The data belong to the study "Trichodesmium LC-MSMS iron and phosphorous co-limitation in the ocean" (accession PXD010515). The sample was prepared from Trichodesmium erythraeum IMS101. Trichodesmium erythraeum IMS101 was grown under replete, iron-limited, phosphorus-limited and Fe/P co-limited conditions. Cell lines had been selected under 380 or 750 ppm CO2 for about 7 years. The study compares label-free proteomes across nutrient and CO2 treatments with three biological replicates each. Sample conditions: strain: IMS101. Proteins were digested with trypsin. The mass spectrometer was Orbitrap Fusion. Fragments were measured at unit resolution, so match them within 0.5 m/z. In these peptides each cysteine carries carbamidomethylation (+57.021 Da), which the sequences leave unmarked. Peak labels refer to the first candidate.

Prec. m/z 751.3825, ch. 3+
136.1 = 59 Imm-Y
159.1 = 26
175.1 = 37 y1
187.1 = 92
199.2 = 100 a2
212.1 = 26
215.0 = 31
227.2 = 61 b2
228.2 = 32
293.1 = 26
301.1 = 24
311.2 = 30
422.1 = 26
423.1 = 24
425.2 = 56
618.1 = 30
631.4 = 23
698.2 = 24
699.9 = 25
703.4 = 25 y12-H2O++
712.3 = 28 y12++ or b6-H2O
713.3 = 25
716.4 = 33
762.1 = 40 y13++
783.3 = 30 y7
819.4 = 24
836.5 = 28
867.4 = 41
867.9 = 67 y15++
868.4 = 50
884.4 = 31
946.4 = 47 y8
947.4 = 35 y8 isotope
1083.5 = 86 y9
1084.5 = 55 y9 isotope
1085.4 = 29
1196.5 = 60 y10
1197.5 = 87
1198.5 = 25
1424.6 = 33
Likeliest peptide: IIYEPNVNILHYEFASSSR
Estimated confidence: 99%
Not ruled out: n/a
Cleavages seen: 8 of 18 | Protein: Glycosyl transferase, family 2 (Tery_0115, Q11A62) | Location: 450-468 | Neutral mass: 2251.126 Da